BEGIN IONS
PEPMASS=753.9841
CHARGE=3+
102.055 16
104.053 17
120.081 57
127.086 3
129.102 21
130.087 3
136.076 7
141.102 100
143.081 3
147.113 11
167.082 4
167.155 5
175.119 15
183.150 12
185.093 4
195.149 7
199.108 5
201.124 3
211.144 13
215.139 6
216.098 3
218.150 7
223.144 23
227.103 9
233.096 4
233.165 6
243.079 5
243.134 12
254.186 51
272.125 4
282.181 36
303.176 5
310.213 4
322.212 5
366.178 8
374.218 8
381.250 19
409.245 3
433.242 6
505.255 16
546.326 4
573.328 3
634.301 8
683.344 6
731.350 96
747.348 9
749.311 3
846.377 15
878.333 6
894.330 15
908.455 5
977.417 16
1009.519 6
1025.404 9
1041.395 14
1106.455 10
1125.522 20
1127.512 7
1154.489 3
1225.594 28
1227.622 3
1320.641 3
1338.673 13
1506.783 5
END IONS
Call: KMDENM[Oxidation]EFLEMDPEMAQR
P(correct): 70%
Competing matches: KM[Oxidation]DENMEFLEMDPEMAQR [30%]
Too few site-determining ions to place the modification firmly.
From protein: Vegetative protein 296 (sufC, P80866)
Location: 125-142
Protein's organism: Bacillus subtilis
Measured neutral mass: 2258.930 Da
Marked peaks for the leading candidate: 175.119 y1, 303.176 y2, 374.218 y3, 505.255 y4, 634.301 y5, 731.350 y6, 366.178 y6 2+, 846.377 y7, 977.417 y8, 1106.455 y9, 894.330 b7, 1041.395 b8, 1154.489 b9, 878.333 b14 2+, 102.055 imm. E, 104.053 imm. M, 120.081 imm. F

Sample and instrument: In terms of species, the sample is from Bacillus subtilis subsp. subtilis str. 168. Conditions of this sample: strain: 168. Peptides were generated by digestion with trypsin. Instrument: Q Exactive.